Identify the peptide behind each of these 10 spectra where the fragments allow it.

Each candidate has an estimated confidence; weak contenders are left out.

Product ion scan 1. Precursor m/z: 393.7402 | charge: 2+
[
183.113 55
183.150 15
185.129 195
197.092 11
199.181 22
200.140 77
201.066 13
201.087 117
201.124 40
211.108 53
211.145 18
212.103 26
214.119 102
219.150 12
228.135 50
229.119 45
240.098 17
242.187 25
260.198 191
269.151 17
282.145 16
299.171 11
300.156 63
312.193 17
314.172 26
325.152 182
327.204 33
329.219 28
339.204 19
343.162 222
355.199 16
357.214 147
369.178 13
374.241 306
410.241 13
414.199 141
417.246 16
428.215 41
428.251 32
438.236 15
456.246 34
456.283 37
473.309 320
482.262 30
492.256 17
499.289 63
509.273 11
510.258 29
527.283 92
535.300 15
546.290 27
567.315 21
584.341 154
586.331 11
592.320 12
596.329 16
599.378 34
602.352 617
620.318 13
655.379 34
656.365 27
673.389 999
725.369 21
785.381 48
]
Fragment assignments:
260.198,y2+ +LK
374.241,y3+ +N
473.309,y4+ +V
602.352,y5+ +E
673.389,y6+ +A
185.129,b2+ +LA
314.172,b3+ +E
527.283,b5+ +VN
242.187,y2-H2O+
357.214,y3-NH3+
456.283,y4-NH3+
584.341,y5-H2O+
655.379,y6-H2O+
656.365,y6-NH3+
509.273,b5-H2O+
510.258,b5-NH3+
499.289,a5+
200.140,internal NL-CO
201.087,internal AE
201.124,internal EV-CO
211.108,internal EV-H2O
214.119,internal VN
228.135,internal NL
229.119,internal EV
282.145,internal AEV-H2O
300.156,internal AEV
325.152,internal EVN-H2O
327.204,internal VNL
343.162,internal EVN
414.199,internal AEVN
456.246,internal EVNL
Possible peptides:
1) LAEVNLK - very likely, 90%

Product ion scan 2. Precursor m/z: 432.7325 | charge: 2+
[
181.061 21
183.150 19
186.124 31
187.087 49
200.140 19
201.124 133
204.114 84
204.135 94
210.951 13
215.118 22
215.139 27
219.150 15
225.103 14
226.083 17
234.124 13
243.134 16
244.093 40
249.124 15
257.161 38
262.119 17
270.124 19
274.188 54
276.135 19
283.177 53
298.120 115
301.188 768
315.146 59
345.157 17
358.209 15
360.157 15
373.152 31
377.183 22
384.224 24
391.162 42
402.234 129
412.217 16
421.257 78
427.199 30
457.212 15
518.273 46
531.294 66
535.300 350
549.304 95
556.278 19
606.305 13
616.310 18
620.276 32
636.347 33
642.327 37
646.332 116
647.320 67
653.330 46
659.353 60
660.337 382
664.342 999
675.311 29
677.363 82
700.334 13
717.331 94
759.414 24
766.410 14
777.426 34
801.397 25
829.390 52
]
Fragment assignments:
274.188,y2+ +VR
421.257,y3+ +F
535.300,y4+ +N
664.342,y5+ +E
777.426,y6+ +L
201.124,b2+ +SL
257.161,y2-NH3+
518.273,y4-NH3+
646.332,y5-H2O+
647.320,y5-NH3+
759.414,y6-H2O+
373.152,internal ENF-H2O
391.162,internal ENF
Possible peptides:
1) SLENFVR - very likely, 95%

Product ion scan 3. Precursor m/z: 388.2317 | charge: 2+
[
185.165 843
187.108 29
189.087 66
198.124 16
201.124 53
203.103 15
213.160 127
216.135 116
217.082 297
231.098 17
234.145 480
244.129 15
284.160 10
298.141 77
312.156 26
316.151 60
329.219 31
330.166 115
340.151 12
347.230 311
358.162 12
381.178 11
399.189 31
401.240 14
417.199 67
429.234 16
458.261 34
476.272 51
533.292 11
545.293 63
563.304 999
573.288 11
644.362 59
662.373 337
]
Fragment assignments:
234.145,y2+ +SK
347.230,y3+ +L
476.272,y4+ +E
563.304,y5+ +S
662.373,y6+ +V
213.160,b2+ +LV
429.234,b4+ +SE
216.135,y2-H2O+
329.219,y3-H2O+
458.261,y4-H2O+
545.293,y5-H2O+
644.362,y6-H2O+
185.165,a2+
401.240,a4+
187.108,internal VS
189.087,internal SE-CO
201.124,internal LS
217.082,internal SE
298.141,internal VSE-H2O
312.156,internal SEL-H2O
316.151,internal VSE
330.166,internal SEL
417.199,internal SELS
Possible peptides:
1) LVSELSK - very likely, 95%

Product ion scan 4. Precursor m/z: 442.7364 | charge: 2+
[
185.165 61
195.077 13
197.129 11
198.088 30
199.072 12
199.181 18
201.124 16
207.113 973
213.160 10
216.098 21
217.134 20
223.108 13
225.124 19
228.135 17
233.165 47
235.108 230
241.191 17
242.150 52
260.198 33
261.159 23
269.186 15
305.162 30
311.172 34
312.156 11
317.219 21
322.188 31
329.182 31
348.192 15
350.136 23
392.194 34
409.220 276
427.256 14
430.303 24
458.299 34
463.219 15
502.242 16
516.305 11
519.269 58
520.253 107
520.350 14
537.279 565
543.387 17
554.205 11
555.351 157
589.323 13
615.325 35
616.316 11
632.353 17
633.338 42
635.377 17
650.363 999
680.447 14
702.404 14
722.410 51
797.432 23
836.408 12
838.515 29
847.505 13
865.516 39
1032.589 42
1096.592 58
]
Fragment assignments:
322.188,y2+ +FR
409.220,y3+ +S
537.279,y4+ +Q
650.363,y5+ +L
797.432,y6+ +F
235.108,b2+ +SF
348.192,b3+ +L
305.162,y2-NH3+
392.194,y3-NH3+
519.269,y4-H2O+
520.253,y4-NH3+
632.353,y5-H2O+
633.338,y5-NH3+
207.113,a2+
198.088,internal QS-H2O
216.098,internal QS
233.165,internal FL-CO
242.150,internal LQ
261.159,internal FL
311.172,internal LQS-H2O
329.182,internal LQS
Possible peptides:
1) SFLQSFR - very likely, 85%
2) other - long shot, 15%

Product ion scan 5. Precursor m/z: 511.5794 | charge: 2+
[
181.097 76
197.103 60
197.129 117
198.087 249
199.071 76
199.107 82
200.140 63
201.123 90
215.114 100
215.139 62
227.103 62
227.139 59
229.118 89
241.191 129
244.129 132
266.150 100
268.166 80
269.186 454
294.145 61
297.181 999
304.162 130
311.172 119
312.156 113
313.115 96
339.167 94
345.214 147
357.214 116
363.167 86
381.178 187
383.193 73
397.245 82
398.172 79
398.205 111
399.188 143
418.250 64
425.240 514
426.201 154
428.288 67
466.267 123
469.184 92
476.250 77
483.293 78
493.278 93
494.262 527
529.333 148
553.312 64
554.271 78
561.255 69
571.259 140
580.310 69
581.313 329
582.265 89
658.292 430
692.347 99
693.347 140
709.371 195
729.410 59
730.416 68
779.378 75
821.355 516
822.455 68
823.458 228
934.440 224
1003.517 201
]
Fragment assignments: none made
Possible peptides: unidentified

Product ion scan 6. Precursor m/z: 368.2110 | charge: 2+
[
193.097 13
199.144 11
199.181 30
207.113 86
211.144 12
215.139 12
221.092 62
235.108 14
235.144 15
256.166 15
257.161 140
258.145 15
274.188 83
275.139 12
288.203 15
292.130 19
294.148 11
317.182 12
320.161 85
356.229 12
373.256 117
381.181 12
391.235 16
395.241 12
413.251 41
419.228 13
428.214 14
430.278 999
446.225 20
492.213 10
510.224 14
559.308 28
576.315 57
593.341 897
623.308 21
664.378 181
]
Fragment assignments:
274.188,y2+ +VR
373.256,y3+ +V
430.278,y4+ +G
593.341,y5+ +Y
664.378,y6+ +A
257.161,y2-NH3+
356.229,y3-NH3+
413.251,y4-NH3+
576.315,y5-NH3+
193.097,internal YG-CO
199.144,internal VV
207.113,internal AY-CO
221.092,internal YG
235.108,internal AY
256.166,internal GVV
292.130,internal AYG
320.161,internal YGV
419.228,internal YGVV
Possible peptides:
1) AAYGVVR - very likely, 95%

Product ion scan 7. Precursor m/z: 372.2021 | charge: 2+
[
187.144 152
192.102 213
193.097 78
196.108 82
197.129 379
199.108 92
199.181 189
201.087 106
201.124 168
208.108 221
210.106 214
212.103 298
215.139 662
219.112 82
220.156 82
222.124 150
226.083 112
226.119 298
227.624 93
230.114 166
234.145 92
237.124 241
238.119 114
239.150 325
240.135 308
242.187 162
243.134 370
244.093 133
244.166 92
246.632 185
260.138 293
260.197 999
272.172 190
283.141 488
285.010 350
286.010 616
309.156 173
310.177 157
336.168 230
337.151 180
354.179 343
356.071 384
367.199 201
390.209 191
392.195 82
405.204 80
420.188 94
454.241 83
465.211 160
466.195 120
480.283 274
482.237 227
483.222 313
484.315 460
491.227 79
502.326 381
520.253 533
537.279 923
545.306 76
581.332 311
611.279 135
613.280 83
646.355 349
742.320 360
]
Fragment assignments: none made
Possible peptides: no reliable match

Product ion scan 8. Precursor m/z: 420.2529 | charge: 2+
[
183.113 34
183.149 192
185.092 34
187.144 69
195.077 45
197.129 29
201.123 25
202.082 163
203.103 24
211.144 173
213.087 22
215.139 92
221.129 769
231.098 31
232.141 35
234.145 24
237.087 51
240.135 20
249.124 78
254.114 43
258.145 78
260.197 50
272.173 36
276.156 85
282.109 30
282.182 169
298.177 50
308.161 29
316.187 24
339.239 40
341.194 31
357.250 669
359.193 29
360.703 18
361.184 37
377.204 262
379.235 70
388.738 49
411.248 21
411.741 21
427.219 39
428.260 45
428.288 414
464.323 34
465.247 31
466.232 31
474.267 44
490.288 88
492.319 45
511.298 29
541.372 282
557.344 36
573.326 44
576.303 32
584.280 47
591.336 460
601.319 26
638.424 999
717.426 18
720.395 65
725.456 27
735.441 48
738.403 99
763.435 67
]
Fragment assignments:
260.197,y2+ +IK
357.250,y3+ +P
428.288,y4+ +A
541.372,y5+ +L
638.424,y6+ +P
725.456,y7+ +S
202.082,b2+ +NS
339.239,y3-H2O+
282.109,b3-NH3+
465.247,b5-H2O+
466.232,b5-NH3+
411.248,precursor-H2O++
411.741,precursor-NH3++
183.149,internal PL-CO
185.092,internal SP
211.144,internal PL
282.182,internal PLA
298.177,internal SPL
379.235,internal PLAP
492.319,internal PLAPI
Possible peptides:
1) NSPLAPIK - very likely, 95%

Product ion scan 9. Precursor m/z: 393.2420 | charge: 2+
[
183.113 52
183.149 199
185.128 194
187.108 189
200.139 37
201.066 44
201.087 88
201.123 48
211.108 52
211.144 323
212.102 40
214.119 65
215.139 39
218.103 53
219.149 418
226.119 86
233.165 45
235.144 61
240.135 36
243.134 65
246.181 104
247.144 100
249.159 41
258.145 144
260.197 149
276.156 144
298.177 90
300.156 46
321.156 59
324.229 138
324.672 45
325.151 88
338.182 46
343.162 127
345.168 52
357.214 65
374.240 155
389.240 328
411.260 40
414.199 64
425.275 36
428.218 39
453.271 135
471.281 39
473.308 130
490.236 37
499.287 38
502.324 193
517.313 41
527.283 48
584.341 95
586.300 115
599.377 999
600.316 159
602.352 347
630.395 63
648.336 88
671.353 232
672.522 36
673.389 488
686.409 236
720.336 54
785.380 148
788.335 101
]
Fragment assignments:
276.156,y2+ +EK
389.240,y3+ +L
502.324,y4+ +L
599.377,y5+ +P
686.409,y6+ +S
187.108,b2+ +VS
258.145,y2-H2O+
298.177,internal SPL
324.229,internal PLL
411.260,internal SPLL
453.271,internal PLLE
Possible peptides:
1) VSPLLEK - very likely, 90%

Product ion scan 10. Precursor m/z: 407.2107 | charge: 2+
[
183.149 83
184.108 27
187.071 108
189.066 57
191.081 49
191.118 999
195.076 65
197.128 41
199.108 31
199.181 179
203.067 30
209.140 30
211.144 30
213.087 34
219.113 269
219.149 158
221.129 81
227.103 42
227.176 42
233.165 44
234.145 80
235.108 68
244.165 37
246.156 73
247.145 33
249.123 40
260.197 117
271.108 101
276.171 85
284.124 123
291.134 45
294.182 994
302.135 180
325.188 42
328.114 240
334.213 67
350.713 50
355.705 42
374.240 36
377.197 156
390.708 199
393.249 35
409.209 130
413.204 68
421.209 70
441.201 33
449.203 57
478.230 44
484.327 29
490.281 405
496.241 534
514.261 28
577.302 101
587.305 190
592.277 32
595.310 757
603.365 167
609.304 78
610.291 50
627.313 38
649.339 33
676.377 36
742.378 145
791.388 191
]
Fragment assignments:
294.182,y2+ +FK
409.209,y3+ +D
496.241,y4+ +S
595.310,y5+ +V
742.378,y6+ +F
219.113,b2+ +AF
276.171,y2-H2O+
478.230,y4-H2O+
577.302,y5-H2O+
191.118,a2+
203.067,internal SD
219.149,internal FV-CO
247.145,internal FV
284.124,internal VSD-H2O
302.135,internal VSD
449.203,internal FVSD
Possible peptides:
1) AFVSDFK - very likely, 90%

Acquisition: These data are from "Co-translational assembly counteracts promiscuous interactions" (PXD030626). The material is from Saccharomyces cerevisiae. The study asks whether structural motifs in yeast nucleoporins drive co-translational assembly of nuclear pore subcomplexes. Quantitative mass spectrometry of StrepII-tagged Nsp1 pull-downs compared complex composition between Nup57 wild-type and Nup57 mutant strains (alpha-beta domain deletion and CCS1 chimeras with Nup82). Proteins were proteolysed with trypsin. Instrument of acquisition: Orbitrap Fusion Lumos. Where isotope peaks gave a fragment's charge, it was converted to its singly charged m/z.